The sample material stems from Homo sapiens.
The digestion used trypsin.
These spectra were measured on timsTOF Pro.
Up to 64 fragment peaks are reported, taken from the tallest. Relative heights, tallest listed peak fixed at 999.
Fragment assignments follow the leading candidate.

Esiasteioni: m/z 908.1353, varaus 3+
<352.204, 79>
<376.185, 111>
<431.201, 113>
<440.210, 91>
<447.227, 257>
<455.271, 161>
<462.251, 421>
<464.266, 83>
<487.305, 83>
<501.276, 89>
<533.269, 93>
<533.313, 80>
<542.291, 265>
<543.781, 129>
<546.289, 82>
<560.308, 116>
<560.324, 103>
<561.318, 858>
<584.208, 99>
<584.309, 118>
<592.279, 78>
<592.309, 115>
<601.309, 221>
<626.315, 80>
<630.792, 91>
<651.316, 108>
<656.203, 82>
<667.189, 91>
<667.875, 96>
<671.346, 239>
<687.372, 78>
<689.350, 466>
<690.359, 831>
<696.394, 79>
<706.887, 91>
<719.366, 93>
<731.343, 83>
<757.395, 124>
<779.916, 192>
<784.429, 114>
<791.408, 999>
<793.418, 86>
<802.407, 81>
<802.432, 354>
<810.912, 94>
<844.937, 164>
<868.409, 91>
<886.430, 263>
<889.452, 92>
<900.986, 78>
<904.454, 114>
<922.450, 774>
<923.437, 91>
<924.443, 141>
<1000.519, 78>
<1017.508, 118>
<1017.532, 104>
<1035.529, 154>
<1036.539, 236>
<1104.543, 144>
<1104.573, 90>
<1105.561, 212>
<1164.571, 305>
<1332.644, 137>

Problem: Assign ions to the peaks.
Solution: 791.408: y6, 561.318: y4, 690.359: y5, 922.450: y7, 689.350: b6, 462.251: y3, 802.432: b7, 1164.571: y9, 542.291: b5-H2O, 447.227: b4, 671.346: b6-H2O, 455.271: internal PMLL, 1035.529: y8, 1104.543: b10, 1332.644: b12, 584.309: internal PMLLE, 560.308: b5, 784.429: b7-H2O, 376.185: b3, 1017.532: b9

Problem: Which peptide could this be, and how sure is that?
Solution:
* FLDALELSQSPMLLELMTEVLC(pam)R (high)

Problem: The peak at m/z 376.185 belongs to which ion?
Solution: The signal at m/z 376.185 is annotated b3: the first 3 residues (FLD), charge 1+.

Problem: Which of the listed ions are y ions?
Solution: y3, y4, y5, y6, y7, y8 and y9.